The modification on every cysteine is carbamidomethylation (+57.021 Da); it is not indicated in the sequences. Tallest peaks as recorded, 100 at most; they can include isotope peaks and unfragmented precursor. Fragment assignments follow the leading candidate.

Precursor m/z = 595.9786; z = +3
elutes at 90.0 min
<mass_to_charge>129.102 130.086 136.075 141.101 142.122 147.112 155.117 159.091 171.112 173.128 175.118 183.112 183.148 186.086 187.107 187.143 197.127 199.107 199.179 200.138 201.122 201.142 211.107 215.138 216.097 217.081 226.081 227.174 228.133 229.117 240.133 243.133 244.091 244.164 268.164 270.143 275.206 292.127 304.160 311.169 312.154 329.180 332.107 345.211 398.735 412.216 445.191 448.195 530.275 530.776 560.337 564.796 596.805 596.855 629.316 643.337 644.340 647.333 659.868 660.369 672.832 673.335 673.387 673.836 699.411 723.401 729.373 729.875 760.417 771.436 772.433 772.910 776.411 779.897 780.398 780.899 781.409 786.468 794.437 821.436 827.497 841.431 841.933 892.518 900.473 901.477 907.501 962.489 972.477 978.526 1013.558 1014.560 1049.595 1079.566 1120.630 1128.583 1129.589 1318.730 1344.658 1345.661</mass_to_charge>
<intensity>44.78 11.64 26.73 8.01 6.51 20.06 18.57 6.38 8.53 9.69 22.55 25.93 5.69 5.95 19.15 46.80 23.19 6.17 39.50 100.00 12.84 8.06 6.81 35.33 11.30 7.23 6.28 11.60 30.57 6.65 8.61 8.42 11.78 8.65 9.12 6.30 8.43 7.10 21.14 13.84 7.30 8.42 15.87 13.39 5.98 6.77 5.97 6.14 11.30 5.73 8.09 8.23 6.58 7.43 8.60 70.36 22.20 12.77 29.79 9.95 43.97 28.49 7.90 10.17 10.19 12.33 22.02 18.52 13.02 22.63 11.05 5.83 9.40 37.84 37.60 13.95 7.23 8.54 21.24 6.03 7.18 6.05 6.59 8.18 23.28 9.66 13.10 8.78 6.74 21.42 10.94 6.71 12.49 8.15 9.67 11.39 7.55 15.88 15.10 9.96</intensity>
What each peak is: y1 = 175.118 | y2 = 304.160 | y5 = 643.337 | y6 = 771.436 | y7 = 900.473 | y8 = 1013.558 | y9 = 1128.583 | y9^2 = 564.796 | y10^2 = 629.316 | y11 = 1344.658 | y11^2 = 672.832 | y12^2 = 729.373 | y13^2 = 779.897 | b2 = 228.133 | b3 = 329.180 | b2-NH3 = 211.107 | b3-H2O = 311.169 | b3-NH3 = 312.154 | a2 = 200.138 | internal SED = 332.107 | internal LSED = 445.191 | a2+i = 201.142 | y5+i = 644.340 | y11^2+i = 673.335 | y11^2+2i = 673.836 | y12^2+i = 729.875 | y6+i = 772.433 | y13^2+i = 780.398 | y13^2+2i = 780.899 | y7+i = 901.477 | y8+i = 1014.560 | y9+i = 1129.589 | y11+i = 1345.661
Peptide: NLTLSEDLEKPLEER [near certain, 99%]
PTMs: none
Formula: C76H128N20O29
Theoretical neutral mass: 1784.9156 Da
Error: -0.9 ppm
Cleavages seen: 11 of 14
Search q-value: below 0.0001
Protein match: Eukaryotic translation initiation factor 5 (EIF5, A0A671WK97)
Location: 255-269
Precursor neutral mass: 1784.914 Da

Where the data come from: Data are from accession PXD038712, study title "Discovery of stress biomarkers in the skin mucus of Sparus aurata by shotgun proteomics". Species of origin: Sparus aurata. The sample: material: skin mucus; treatment: hypoxia. Protein digestion was performed with trypsin. Acquisition instrument: Q Exactive.